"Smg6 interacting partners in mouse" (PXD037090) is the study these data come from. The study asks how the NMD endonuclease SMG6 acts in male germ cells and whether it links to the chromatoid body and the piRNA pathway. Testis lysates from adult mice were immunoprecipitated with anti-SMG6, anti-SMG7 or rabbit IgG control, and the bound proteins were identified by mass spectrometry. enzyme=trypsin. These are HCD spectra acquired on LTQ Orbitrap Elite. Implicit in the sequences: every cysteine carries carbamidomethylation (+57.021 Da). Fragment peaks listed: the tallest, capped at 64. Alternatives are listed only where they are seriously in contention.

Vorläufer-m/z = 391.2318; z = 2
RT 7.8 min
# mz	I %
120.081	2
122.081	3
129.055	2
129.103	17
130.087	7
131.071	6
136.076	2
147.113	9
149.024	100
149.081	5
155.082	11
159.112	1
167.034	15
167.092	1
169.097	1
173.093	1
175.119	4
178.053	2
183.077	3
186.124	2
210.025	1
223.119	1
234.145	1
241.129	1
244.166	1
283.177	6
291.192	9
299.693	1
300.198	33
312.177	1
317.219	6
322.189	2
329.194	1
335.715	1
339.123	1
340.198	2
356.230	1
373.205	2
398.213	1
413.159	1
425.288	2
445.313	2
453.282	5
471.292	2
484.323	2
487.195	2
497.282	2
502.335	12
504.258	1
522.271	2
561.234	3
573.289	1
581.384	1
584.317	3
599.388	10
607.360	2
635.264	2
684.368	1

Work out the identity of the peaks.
{"147.113": "y1", "317.219": "y3", "445.313": "y4", "502.335": "y5", "599.388": "y6", "300.198": "y6(2+)", "335.715": "y7(2+)", "183.077": "b2", "522.271": "b6", "129.103": "y1-18", "130.087": "y1-17", "504.258": "b6-18", "155.082": "a2", "283.177": "int. PGK", "340.198": "int. PGKG", "356.230": "int. GKGL", "453.282": "int. PGKGL"}

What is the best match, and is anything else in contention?
[Gln->pyro-Glu]-QAPGKGLK
Estimated probability: 0.99

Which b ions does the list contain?
b2 and b6.

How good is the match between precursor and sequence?
m/z calculated: 391.2320. Resulting error: -0.4 ppm.